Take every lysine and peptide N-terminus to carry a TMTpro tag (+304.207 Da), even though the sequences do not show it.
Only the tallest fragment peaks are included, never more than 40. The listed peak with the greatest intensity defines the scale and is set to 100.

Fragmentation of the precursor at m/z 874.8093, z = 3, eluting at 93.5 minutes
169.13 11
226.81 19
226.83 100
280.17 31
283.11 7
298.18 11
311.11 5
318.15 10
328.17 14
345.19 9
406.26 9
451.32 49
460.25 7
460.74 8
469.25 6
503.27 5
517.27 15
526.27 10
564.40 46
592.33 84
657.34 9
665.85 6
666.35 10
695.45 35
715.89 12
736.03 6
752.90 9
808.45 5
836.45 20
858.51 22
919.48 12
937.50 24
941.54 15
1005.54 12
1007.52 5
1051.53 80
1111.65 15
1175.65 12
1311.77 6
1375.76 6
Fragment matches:
ion	m/z
y(1)	451.32
y(2)	564.40
y(3)	695.45
y(4)	858.51
y(5)	1005.54
y(5)(2+)	503.27
y(7)	1175.65
y(9)	1375.76
b(1)	406.26
b(3)	592.33
b(5)	836.45
b(6)	937.50
b(7)	1051.53
y(5)-CH4SO	941.54
y(7)-CH4SO	1111.65
y(9)-CH4SO	1311.77
b(6)-H2O	919.48
a(5)	808.45
int(PVT-H2O)	280.17
int(M(+15.99)Y-CO)	283.11
int(PVT)	298.18
int(M(+15.99)Y)	311.11
int(GIM(+15.99))	318.15
Leading candidate: TGEPFTNPVTVGIM(+15.99)YMLK
How sure: 99%
PTMs: oxidation on M14
Formula: C107[13C]14H194N22[15N]4O33S2
Monoisotopic mass: 2621.4094 Da
Intensity explained: 67%
Bond coverage: 12 of 17
Protein match: DNA-directed RNA polymerase subunit beta (rpoB, Q6MJ09)
Residues whose order the peaks leave open: G2-E3, P4-F5, P8-V9, T10-V11, G12-I13

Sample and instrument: organism=Bdellovibrio bacteriovorus HD100. Sample details: strain: HD100 and K-12 MG1655; material: cell pellet; genotype: wild type; medium: Ca/HEPES buffer. The protein sample was treated with trypsin for digestion. Source instrument: Orbitrap Fusion Lumos.